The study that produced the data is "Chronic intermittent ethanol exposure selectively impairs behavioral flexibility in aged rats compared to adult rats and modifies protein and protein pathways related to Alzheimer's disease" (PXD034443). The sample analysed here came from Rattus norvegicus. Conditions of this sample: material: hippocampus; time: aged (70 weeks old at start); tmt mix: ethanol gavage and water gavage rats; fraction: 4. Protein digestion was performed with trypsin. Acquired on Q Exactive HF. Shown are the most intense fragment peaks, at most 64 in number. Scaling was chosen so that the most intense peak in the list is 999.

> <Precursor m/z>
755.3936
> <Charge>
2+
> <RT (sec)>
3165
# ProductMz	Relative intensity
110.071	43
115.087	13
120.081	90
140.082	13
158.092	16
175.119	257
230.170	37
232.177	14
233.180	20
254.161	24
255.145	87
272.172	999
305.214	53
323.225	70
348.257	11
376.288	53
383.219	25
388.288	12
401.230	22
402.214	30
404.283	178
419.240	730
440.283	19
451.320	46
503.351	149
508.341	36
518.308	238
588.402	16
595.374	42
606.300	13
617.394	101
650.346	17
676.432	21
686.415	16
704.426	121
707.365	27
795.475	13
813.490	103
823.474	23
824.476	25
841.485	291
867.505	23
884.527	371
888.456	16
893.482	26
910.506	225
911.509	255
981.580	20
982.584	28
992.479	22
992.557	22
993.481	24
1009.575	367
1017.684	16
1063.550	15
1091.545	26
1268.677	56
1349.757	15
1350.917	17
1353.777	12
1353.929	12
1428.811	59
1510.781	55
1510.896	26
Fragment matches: 272.172 = y2, 419.240 = y3, 841.485 = b5, 175.119 = y1, 518.308 = y4, 404.283 = b1, 503.351 = b2, 704.426 = b4, 813.490 = a5, 617.394 = b3, 120.081 = F immonium, 255.145 = y2-NH3, 305.214 = whole tag, 376.288 = a1, 110.071 = H immonium, 402.214 = y3-NH3, 1091.545 = b7, 254.161 = y2-H2O, 993.481 = b6 iso1, 823.474 = b5-H2O, 401.230 = y3-H2O, 992.479 = b6, 676.432 = a4, 686.415 = b4-H2O, 158.092 = y1-NH3, 1063.550 = a7
Likeliest peptide: [TMTpro]-VVNSHC[Trioxidation]VFPR
Certainty: 0.90
Monoisotopic mass: 1508.7730 Da
Mass error: -0.3 ppm
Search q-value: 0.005
From protein: Ras/Rap GTPase-activating protein SynGAP (Syngap1, Q9QUH6)
Residues: 554-563
Species: Rattus norvegicus
Observed mass: 1508.773 Da
Order not shown by the fragments: none